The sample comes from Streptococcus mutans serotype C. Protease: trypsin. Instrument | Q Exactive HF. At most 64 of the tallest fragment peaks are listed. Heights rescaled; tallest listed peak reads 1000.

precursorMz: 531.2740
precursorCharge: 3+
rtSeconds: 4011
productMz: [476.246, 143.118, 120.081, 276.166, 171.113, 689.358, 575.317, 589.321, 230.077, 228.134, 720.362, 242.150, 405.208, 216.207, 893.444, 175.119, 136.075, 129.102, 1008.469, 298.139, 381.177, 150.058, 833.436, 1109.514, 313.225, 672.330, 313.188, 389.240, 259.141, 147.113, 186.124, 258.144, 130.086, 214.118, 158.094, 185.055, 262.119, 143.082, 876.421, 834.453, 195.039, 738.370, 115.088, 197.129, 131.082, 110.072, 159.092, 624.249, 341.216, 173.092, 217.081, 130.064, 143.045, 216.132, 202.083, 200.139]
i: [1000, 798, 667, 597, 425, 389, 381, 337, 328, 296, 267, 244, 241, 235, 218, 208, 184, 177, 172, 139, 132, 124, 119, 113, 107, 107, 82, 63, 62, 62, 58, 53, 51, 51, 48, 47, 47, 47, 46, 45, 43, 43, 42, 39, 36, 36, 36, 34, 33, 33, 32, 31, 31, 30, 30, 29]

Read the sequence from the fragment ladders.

For precursor m/z 531.2740 and charge 3+: neutral mass 1590.800 Da.

y series, read from the C-terminus, starting from water plus a proton (19.018):
y1 175.119: +156.101 = R
y2 276.166: +101.047 = T
y3 405.208: +129.042 = E
y4 476.246: +71.038 = A
y5 575.317: +99.071 = V
y6 689.358: +114.041 = N
y8 893.444: +204.086 = possibly F + G
y9 1008.469: +115.025 = D
y10 1109.514: +101.045 = T
Last y -> MH+ (whole peptide): 482.29 = residues not identified by this step

b fragments, read from the N-terminus, starting with one proton (1.007):
b2 171.113: +170.106 = possibly A + V, or G + L/I
b3 228.134: +57.021 = G
b4 341.216: +113.082 = L/I

Across the two ladders, b 341.216 to the complement of y 1109.514: 142.08 = maybe A + A

Partial sequence: <gap 170.106>GL<gap 142.08>TD<gap 204.086>NVAETR. Leu and Ile weigh the same, so both are written L.

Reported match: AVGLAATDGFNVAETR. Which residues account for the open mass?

Gap 170.106 -> AV (170.106)
Gap 142.08 -> AA (142.074)
Gap 204.086 -> GF (204.090)
Whole peptide: calculated 1590.800 Da, measured 1590.800.

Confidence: confident
Annotation: internal-AA-CO 115.088; imm(F) 120.081; internal-AA 143.082; a2 143.118; y1-NH3 158.094; b2 171.113; internal-AT 173.092; y1 175.119; internal-NV-CO 186.124; a3 200.139; internal-NV 214.118; internal-TD 217.081; b3 228.134; internal-GLA 242.150; y2-NH3 259.141; internal-FN 262.119; y2 276.166; internal-GLAA 313.188; a4 313.225; b4 341.216; y3 405.208; y4 476.246; y5 575.317; y6-NH3 672.330; y6 689.358; b9-H2O 738.370; y8-NH3 876.421; y8 893.444; y9 1008.469; y10 1109.514